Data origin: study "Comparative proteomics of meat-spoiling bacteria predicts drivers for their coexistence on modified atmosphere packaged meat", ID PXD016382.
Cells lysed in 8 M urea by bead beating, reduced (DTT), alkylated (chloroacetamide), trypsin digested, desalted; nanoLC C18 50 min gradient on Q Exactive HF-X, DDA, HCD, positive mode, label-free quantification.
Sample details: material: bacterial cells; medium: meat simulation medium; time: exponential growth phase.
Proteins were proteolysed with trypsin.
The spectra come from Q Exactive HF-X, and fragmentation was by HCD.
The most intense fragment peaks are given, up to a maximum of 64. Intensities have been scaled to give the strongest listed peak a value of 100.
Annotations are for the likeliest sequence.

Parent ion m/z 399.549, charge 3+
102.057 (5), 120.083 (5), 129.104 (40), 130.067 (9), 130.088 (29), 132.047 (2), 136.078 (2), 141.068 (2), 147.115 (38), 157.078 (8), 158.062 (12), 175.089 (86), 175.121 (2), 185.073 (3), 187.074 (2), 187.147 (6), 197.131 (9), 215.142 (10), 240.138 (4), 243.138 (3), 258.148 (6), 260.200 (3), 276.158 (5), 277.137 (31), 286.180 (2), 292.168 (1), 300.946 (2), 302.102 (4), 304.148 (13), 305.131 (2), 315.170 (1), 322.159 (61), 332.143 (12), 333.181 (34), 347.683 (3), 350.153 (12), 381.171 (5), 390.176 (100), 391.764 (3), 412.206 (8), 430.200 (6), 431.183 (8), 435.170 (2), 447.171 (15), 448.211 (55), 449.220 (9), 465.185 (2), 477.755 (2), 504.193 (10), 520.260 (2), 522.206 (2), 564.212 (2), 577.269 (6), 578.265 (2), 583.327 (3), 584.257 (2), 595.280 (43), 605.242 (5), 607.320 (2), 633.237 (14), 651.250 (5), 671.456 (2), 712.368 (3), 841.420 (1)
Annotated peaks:
147.115,y1+ +K
260.200,y2+ +I
583.327,y5+ +GHE
292.168,y5++
712.368,y6+ +E
841.420,y7+ +E
477.755,y8++ +L
243.138,b2+ +EL
129.104,y1-H2O+
130.088,y1-NH3+
347.683,y6-H2O++
412.206,y7-H2O++
102.057,a1+
215.142,a2+
Peptide matches:
#1 ELLEEGHEIK | 0.90
Explained intensity: 19%; Residues the ladder does not order: E1-L2, G6-E8